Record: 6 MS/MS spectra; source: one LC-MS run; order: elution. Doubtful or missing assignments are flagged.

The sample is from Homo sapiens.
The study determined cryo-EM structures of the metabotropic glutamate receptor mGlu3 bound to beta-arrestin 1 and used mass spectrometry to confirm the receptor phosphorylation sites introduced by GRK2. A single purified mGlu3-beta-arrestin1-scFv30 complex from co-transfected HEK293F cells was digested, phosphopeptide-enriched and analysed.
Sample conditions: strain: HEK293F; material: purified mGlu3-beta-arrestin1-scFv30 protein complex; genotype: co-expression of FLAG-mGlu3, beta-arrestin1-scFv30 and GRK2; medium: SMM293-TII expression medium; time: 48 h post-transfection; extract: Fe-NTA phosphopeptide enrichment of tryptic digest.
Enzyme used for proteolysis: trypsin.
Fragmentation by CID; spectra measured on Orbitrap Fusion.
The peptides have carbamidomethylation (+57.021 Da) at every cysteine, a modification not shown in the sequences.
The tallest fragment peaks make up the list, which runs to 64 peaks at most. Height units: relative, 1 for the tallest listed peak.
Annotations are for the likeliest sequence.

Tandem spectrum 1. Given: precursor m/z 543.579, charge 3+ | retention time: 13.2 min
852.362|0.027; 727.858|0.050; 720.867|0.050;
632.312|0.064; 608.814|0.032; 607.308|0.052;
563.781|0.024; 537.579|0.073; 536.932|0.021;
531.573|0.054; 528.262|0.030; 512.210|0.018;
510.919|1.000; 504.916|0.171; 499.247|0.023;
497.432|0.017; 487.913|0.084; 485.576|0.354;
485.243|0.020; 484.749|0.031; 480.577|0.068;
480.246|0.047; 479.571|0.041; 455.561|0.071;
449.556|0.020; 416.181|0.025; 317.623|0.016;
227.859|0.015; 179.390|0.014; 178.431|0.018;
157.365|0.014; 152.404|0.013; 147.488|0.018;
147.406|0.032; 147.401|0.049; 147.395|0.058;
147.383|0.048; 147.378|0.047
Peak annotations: y(8)++ 484.75, y(9)++ +S 528.26, y(10)++ +A 563.78, y(11)++ +H 632.31, y(12)+++ +T 455.56, y(13)+++ +P 487.91, b(9)++ 512.21, parent-H3PO4+++ 510.92, parent-H2O+++ 537.58
Top candidate: S(ph)PTHASPQHTQTEK
Certainty: good, 85%
Other candidates: SPT(ph)HASPQHTQTEK (speculative, 5%)
The doubt is over which residue is modified.
Modified residues: phosphorylation on S1
Cleavages seen: 7 of 13
Species: Homo sapiens

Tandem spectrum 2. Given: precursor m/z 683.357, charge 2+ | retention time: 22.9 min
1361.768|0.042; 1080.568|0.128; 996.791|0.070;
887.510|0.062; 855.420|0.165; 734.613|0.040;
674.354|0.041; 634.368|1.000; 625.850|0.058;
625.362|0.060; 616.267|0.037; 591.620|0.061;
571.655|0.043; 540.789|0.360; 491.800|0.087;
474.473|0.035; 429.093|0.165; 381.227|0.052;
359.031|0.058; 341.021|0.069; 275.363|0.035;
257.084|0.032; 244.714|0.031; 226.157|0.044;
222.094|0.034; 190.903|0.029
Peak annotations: y(3) +PHK 381.23, y(7) 855.42, y(9) +PK 1080.57, y(9)++ 540.79, y(9)-H3PO4++ 491.80, b(9)-H3PO4 887.51, parent-H3PO4++ 634.37, parent-H2O++ 674.35, internal PK 226.16
Top candidate: DAVPKPPLS(ph)PHK
Certainty: good, 90%
Other candidates: none close
Modified residues: phosphorylation on S9
Cleavages seen: 3 of 11
Species: Homo sapiens

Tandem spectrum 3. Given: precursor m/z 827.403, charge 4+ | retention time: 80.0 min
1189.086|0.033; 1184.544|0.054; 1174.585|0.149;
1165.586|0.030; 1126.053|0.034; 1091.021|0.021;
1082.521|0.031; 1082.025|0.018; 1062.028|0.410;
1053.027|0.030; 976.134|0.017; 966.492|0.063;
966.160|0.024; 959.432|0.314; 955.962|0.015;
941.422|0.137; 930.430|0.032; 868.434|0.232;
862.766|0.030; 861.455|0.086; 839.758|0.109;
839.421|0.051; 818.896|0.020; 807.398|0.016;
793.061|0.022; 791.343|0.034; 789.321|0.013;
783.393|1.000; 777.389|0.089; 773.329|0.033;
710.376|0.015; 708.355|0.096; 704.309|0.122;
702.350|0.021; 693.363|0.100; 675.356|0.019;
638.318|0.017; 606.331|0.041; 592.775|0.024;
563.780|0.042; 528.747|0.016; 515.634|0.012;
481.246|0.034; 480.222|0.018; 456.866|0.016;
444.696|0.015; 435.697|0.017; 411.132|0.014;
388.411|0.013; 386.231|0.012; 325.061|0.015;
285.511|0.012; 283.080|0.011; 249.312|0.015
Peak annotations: y(6) 638.32, y(8) +YE 930.43, y(10)++ +PV 563.78, y(19)++ 1062.03, y(19)+++ 708.36, y(20)++ +Q 1126.05, y(21)++ +P 1174.59, y(21)+++ 783.39, y(23)+++ +PA 839.42, y(24)+++ +S 868.43, y(27)+++ +PPV 966.16, b(3) +TQT(ph) 411.13, b(6) +PPV 704.31, b(7) +S 791.34, b(9) +PA 959.43, b(11) +PQ 1184.54, b(20)++ 1091.02, b(22)++ +PV 1189.09, y(19)-H2O++ 1053.03, y(21)-H2O++ 1165.59, b(6)-H3PO4 606.33, b(7)-H3PO4 693.36, b(7)-H2O 773.33, b(9)-H3PO4 861.46, b(9)-H2O 941.42, b(20)-H2O++ 1082.03, b(20)-NH3++ 1082.52, y(23)+++ iso1 839.76, y(27)+++ iso1 966.49
Top candidate: TQT(ph)PPVSPAPQPTEERLPSSPVYEDAASFK
Certainty: fair, 65%
Other candidates: T(ph)QTPPVSPAPQPTEERLPSSPVYEDAASFK (speculative, 25%)
The doubt is over which residue is modified.
Species: Homo sapiens

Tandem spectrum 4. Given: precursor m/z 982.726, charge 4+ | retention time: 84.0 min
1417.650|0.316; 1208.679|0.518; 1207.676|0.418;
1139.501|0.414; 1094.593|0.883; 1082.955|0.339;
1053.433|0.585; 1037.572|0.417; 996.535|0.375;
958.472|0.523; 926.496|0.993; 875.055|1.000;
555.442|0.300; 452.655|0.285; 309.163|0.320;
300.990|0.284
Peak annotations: y(9) 1037.57, y(10) +G 1094.59, y(11) +I 1207.68, y(25)+++ 926.50, b(17)++ 1082.96, b(18)++ +I 1139.50, b(23)++ 1417.65, b(8)-H3PO4 1053.43, y(11) iso1 1208.68
Top candidate: YRYQDEDT(ph)PPQEHISPQITNEVIGPELVHVSEK
Certainty: tentative, 40%
Other candidates: YRYQDEDTPPQEHIS(ph)PQITNEVIGPELVHVSEK (speculative, 15%)
The doubt is over which residue is modified.

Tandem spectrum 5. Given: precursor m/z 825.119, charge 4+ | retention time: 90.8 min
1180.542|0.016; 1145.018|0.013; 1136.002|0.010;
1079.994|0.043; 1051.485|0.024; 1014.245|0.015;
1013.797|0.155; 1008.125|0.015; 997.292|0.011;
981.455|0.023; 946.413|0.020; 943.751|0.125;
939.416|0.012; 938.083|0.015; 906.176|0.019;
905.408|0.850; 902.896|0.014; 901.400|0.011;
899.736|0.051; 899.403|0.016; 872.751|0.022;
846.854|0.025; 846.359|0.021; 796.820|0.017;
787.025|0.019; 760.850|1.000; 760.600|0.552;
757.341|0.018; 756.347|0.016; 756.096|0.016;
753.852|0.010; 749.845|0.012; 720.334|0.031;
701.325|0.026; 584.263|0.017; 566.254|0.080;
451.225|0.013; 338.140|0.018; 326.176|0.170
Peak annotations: y(7) 901.40, y(13)++ 796.82, y(14)++ +V 846.36, y(15)++ +L 902.90, y(16)++ +S 946.41, y(18)++ +PL 1051.49, y(18)+++ 701.33, y(19)++ +G 1079.99, y(19)+++ 720.33, y(21)+++ +AE 787.03, y(24)+++ +PEE 905.41, y(25)+++ +D 943.75, y(27)+++ +PL 1013.80, y(27)++++ 760.60, b(5) 584.26, y(20)-NH3++ 1136.00, b(3)-H2O 338.14, b(4)-H2O 451.23, b(5)-H2O 566.25, internal PLD 326.18, y(27)++++ iso1 760.85, y(14)++ iso1 846.85
Top candidate: EEPLDPEEAEGPLSLVTTANHS(ph)PDFDHDR
Certainty: fair, 65%
Other candidates: EEPLDPEEAEGPLSLVT(ph)TANHSPDFDHDR (speculative, 15%); EEPLDPEEAEGPLSLVTT(ph)ANHSPDFDHDR (speculative, 10%)
The doubt is over which residue is modified.
Species: Homo sapiens

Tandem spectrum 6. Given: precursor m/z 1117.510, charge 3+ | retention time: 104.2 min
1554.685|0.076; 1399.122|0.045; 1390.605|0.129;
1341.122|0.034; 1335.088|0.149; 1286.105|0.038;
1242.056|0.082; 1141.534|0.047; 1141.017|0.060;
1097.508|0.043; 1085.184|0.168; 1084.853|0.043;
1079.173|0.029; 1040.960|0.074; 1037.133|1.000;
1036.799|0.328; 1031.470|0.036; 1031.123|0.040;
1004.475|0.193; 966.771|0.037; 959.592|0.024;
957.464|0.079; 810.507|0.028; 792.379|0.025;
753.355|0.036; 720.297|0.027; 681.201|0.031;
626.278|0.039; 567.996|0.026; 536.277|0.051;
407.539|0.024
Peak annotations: y(6) 753.36, y(16)++ 957.46, y(17)++ +S(ph) 1040.96, y(18)++ +I 1097.51, y(19)++ +S 1141.02, y(23)++ 1335.09, y(24)++ +Q 1399.12, y(27)++ +PDV 1554.69, y(27)+++ 1036.80, b(22)++ 1242.06, y(23)-H3PO4++ 1286.11, y(24)-NH3++ 1390.61, b(5)-H2O 536.28, parent-H3PO4+++ 1084.85, internal PDVQGE 626.28, y(27)+++ iso1 1037.13
Top candidate: ELPDVQGESDSIS(ph)PLLLHLEDDDFSENEK
Certainty: good, 85%
Other candidates: none close
Modified residues: phosphorylation on S13
Cleavages seen: 9 of 28
Species: Homo sapiens